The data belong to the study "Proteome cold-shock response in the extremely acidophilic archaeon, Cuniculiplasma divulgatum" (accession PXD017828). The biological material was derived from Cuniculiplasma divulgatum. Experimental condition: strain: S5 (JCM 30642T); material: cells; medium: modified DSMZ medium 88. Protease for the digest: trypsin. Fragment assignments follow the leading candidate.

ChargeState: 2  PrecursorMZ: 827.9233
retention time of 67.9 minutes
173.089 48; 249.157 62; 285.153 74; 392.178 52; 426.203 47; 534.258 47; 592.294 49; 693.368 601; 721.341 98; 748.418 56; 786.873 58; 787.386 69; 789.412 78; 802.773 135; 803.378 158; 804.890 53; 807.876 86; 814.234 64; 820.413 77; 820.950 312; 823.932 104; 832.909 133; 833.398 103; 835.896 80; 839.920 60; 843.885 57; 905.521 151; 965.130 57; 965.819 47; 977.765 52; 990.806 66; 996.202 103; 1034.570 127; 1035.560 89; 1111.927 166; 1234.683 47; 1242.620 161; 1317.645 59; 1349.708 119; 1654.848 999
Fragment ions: [(1242.620, "y11"), (173.089, "a2"), (1654.848, "parent")]
ID: AEIVGDSYFQLISGR (uncertain)